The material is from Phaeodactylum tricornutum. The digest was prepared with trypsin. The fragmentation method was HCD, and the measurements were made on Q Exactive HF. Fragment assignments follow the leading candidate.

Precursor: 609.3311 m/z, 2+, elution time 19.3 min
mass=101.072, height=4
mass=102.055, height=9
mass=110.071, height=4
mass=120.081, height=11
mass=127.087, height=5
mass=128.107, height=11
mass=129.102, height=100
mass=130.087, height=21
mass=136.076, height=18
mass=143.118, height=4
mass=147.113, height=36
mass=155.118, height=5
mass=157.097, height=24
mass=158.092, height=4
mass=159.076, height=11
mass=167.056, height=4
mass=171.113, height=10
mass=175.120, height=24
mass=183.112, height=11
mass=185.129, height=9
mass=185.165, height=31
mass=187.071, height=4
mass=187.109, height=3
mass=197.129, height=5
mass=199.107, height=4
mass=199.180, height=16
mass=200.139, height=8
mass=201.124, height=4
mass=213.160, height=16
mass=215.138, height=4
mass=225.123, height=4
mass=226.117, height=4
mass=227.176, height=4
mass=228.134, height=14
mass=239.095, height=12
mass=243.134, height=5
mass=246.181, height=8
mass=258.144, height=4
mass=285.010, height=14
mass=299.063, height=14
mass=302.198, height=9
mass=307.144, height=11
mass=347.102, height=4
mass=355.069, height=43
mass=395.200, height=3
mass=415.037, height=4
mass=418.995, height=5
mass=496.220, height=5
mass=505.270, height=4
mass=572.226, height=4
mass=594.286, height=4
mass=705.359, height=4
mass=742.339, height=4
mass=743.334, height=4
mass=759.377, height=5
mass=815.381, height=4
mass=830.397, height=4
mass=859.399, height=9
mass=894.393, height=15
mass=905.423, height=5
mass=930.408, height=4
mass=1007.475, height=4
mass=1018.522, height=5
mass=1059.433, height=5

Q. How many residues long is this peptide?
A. A total of 11 residues.

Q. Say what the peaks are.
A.
147.113	y1
246.181	y2
705.359	y6
1018.522	y9
200.139	b2
859.399	b8
129.102	y1-18
130.087	y1-17
759.377	y7-17
183.112	b2-17
102.055	immonium E

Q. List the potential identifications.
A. KALEADC(+57.02)AIVK - 0.99

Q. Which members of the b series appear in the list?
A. b2 and b8.

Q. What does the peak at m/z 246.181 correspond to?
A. The signal at m/z 246.181 corresponds to y2, namely the last 2 residues (VK), charge 1+.